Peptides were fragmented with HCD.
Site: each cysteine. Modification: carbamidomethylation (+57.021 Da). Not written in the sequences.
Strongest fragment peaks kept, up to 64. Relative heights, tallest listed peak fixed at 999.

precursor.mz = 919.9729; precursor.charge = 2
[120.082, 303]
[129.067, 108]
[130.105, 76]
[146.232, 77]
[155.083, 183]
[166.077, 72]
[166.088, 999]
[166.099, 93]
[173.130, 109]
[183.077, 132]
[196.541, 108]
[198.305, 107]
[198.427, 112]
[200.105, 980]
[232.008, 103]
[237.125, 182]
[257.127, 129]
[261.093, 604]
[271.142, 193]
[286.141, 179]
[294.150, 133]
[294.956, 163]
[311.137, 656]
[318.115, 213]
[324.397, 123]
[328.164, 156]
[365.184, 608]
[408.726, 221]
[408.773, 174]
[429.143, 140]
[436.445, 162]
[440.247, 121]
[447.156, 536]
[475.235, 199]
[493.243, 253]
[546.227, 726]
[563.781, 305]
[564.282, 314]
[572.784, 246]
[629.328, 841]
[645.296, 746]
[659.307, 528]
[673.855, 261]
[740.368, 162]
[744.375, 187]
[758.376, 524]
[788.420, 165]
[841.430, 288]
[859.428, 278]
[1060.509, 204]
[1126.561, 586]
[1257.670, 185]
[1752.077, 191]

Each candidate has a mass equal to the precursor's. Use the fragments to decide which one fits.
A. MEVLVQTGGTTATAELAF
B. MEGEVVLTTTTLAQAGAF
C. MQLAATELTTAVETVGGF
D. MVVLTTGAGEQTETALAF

B - MEGEVVLTTTTLAQAGAF. Matched b and y ions: 3 for A, 13 for B, 1 for C and 2 for D.

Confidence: 99%
Assignments: {"120.082": "immonium F", "129.067": "int AG", "166.088": "y1", "200.105": "int AQ", "237.125": "y2", "257.127": "int QAG", "261.093": "b2", "271.142": "int AQA", "286.141": "int GEV", "294.150": "y3", "318.115": "b3", "328.164": "int AQAG", "365.184": "y4", "429.143": "b4-H2O", "447.156": "b4", "493.243": "y5", "546.227": "b5", "564.282": "y6", "645.296": "b6", "740.368": "b7-H2O", "758.376": "b7", "859.428": "b8"}